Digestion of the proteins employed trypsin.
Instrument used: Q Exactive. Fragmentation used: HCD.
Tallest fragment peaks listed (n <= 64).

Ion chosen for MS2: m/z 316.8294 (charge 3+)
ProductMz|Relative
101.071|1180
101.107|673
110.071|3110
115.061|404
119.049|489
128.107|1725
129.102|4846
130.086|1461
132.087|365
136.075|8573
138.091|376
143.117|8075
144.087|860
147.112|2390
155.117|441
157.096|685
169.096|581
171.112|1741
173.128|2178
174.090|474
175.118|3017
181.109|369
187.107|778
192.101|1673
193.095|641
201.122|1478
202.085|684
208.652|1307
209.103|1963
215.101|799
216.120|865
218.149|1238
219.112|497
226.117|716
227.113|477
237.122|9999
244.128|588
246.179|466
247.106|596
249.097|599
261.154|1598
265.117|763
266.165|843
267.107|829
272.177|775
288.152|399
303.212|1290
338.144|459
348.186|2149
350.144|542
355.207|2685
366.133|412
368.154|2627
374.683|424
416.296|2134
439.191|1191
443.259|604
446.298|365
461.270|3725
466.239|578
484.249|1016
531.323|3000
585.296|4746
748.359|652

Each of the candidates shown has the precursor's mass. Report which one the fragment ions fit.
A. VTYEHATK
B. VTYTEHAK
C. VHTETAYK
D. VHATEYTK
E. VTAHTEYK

B; VTYTEHAK.

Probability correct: 99%
Peak identities:
  147.112 y1
  218.149 y2
  355.207 y3
  484.249 y4
  585.296 y5
  748.359 y6
  374.683 y6++
  201.122 b2
  129.102 y1-H2O
  130.086 y1-NH3
  466.239 y4-H2O
  173.128 a2
  338.144 internal EHA
  350.144 internal TEH-H2O
  368.154 internal TEH
  439.191 internal TEHA
  101.107 immonium K
  110.071 immonium H
  136.075 immonium Y